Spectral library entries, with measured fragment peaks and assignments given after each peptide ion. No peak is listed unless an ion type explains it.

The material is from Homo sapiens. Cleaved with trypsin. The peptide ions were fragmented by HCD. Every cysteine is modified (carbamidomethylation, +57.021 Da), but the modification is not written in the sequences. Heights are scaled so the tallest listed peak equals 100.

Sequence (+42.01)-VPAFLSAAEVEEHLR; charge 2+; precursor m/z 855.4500
	120.081 <6> "imm(F)"
	141.102 <11> "int PA-CO"
	169.098 <34> "int PA"
	175.119 <6> "y1"
	239.139 <14> "b2"
	288.203 <5> "y2"
	310.177 <30> "b3"
	316.166 <63> "int PAF"
	425.263 <11> "y3"
	429.251 <24> "a4"
	457.245 <22> "b4"
	516.283 <12> "int PAFLS"
	554.308 <14> "y4"
	570.326 <7> "b5"
	570.785 <5> "y10²⁺"
	587.320 <5> "int PAFLSA"
	627.324 <4> "y11²⁺"
	683.348 <17> "y5"
	700.863 <11> "y12²⁺"
	775.904 <5> "y14-H2O²⁺"
	776.400 <6> "y14-NH3²⁺"
	782.417 <22> "y6"
	784.908 <63> "y14²⁺"
	911.460 <27> "y7"
	982.497 <52> "y8"
	1053.535 <46> "y9"
	1122.550 <6> "y10-H2O"
	1140.567 <100> "y10"
	1253.652 <44> "y11"
	1400.722 <19> "y12"
	1471.753 <7> "y13"
Posterior probability: 0.99

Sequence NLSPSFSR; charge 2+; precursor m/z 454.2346
	120.081 <19> "imm(F)"
	158.092 <3> "y1-NH3"
	175.119 <9> "y1"
	185.092 <4> "int SP"
	200.139 <78> "a2"
	211.107 <41> "b2-NH3"
	228.134 <57> "b2"
	245.124 <3> "y2-NH3"
	262.149 <2> "y2"
	297.155 <20> "y5²⁺"
	298.138 <3> "b3-NH3"
	315.167 <7> "b3"
	331.666 <2> "y6-H2O²⁺"
	409.218 <7> "y3"
	496.250 <15> "y4"
	575.291 <9> "y5-H2O"
	576.281 <8> "y5-NH3"
	593.303 <90> "y5"
	662.327 <7> "y6-H2O"
	680.335 <100> "y6"
Posterior probability: 0.99

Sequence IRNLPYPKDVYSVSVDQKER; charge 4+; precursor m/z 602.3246
	101.071 <22> "imm(Q)"
	136.075 <74> "imm(Y)"
	159.112 <21> "int SV-CO"
	175.119 <33> "y1"
	187.107 <17> "int SV"
	226.154 <26> "int PK"
	271.656 <15> "y4-H2O²⁺"
	272.147 <19> "y4-NH3²⁺"
	297.689 <18> "b5²⁺"
	431.224 <21> "y7²⁺"
	432.256 <19> "y3"
	497.319 <54> "b4"
	549.309 <14> "b9²⁺"
	560.314 <30> "y4"
	675.341 <67> "y5"
	690.344 <18> "int PKDVYS"
	712.852 <14> "y12²⁺"
	723.888 <14> "b12²⁺"
	729.441 <22> "a6"
	757.435 <100> "b6"
	774.406 <27> "y6"
	825.429 <15> "y14²⁺"
	861.441 <52> "y7"
Posterior probability: 0.99

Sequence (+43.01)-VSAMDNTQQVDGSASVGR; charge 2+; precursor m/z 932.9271
	175.119 <31> "y1"
	232.140 <81> "y2"
	240.134 <48> "int ASV-H2O"
	258.145 <21> "int ASV"
	331.208 <20> "y3"
	361.118 <21> "int MDN"
	418.240 <39> "y4"
	432.191 <12> "b4"
	489.278 <22> "y5"
	529.210 <6> "b5-H2O"
	547.216 <13> "b5"
	576.306 <7> "y6"
	633.332 <97> "y7"
	748.357 <100> "y8"
	847.426 <74> "y9"
	958.450 <17> "y10-NH3"
	975.485 <55> "y10"
	1086.509 <20> "y11-NH3"
	1103.540 <31> "y11"
	1204.597 <22> "y12"
	1318.630 <28> "y13"
	1433.651 <28> "y14"
Posterior probability: 0.99